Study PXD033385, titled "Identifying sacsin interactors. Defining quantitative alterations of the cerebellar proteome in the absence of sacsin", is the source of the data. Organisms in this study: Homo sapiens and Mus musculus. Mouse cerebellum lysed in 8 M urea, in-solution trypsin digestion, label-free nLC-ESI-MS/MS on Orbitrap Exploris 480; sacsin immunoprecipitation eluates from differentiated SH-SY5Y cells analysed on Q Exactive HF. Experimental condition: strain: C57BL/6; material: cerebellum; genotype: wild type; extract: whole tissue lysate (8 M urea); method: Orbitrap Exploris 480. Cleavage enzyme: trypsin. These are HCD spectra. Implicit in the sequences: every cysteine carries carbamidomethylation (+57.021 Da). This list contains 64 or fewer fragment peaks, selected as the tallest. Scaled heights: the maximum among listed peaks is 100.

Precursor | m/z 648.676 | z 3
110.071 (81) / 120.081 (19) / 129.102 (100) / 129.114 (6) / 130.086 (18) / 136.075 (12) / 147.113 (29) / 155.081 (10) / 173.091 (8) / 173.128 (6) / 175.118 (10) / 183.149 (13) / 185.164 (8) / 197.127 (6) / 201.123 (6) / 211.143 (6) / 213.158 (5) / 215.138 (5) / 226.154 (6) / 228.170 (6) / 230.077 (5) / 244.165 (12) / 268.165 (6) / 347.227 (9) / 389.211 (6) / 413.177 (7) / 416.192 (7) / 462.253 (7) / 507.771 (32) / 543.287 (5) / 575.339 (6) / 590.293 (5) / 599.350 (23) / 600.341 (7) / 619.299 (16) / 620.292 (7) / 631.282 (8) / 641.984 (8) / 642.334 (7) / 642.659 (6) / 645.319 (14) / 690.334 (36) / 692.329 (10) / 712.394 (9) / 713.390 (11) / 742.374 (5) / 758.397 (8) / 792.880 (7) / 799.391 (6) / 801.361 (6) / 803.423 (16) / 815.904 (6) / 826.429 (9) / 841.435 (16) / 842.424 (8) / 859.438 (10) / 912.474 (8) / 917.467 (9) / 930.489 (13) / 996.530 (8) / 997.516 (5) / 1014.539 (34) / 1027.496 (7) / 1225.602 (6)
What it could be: {"KSQSVDITAPGFNPLGGAGK": "90%"}
Formula: C85H138N24O28
Monoisotopic mass: 1943.0112 Da
Explained intensity: 48%
Protein: Oxidation resistance protein 1 (Oxr1, Q4KMM3)
Position in protein: 12-31
Taxon: Mus musculus
Measured neutral mass: 1943.006 Da
Assignments: {"imm F": 120.081, "y1-18": 129.102, "y1-17": 130.086, "y1": 147.113, "internal-PLG": 268.165, "y5": 389.211, "internal-PGFN": 416.192, "y11^2": 507.771, "y12^2": 543.287, "y7": 599.350, "b6": 645.319, "y8": 713.390, "b7": 758.397, "b17-18^2": 826.429, "b8-18": 841.435, "b8-17": 842.424, "b8": 859.438, "b9-18": 912.474, "y10": 917.467, "b9": 930.489, "y11-17": 997.516, "y11": 1014.539}